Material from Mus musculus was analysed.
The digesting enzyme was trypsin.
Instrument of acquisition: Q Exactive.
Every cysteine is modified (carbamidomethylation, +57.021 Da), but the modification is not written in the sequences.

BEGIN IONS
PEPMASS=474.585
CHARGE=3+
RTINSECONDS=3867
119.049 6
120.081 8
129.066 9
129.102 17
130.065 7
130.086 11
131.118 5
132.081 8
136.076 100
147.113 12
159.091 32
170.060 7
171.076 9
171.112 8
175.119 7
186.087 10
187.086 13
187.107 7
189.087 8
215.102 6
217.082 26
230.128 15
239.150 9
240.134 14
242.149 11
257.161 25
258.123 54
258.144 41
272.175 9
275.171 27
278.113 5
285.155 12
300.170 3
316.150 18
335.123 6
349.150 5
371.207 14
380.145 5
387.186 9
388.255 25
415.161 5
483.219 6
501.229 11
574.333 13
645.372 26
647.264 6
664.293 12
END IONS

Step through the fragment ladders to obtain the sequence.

The precursor at m/z 474.585 with charge 3+ has a neutral mass of 1420.733 Da.

In the y series, reading runs from the C-terminus and begins at water plus a proton (19.018):
y1 147.113: +128.095 = K
y2 275.171: +128.058 = Q
y3 388.255: +113.084 = L/I
y4 574.333: +186.078 = W
y5 645.372: +71.039 = A
From: last y ion; to: whole peptide (MH+); difference: 776.37 = residues not identified by this step

b ladder (N-terminus first), start = proton (1.007):
b2 217.082: +216.075 = a mass that would fit D + T, or E + S
b3 316.150: +99.068 = V
b4 387.186: +71.036 = A
b5 501.229: +114.043 = N
b6 664.293: +163.064 = Y

Across the two ladders, b 664.293 to the complement of y 645.372: 113.08 = L/I

That gives (216.075 Da)VANYLAWLQK; these steps do not settle the rest. L is written for L/I.

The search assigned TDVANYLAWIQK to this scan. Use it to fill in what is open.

Gap 216.075 -> TD (216.075)
The whole peptide comes to 1420.735 Da, against 1420.733 measured.

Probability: 0.99
Assigned peaks:
mz,ion
147.113,y1 +K
275.171,y2 +Q
388.255,y3 +I
574.333,y4 +W
645.372,y5 +A
217.082,b2 +TD
316.150,b3 +V
387.186,b4 +A
501.229,b5 +N
664.293,b6 +Y
129.102,y1-H2O
130.086,y1-NH3
257.161,y2-H2O
258.144,y2-NH3
483.219,b5-H2O
647.264,b6-NH3
189.087,a2
171.112,internal VA
186.087,internal AN
187.107,internal DV-CO
215.102,internal DV
230.128,internal AW-CO
242.149,internal IQ
258.123,internal AW
272.175,internal WI-CO
278.113,internal NY
285.155,internal VAN
300.170,internal WI
349.150,internal ANY
371.207,internal LAW
136.076,Y immonium
159.091,W immonium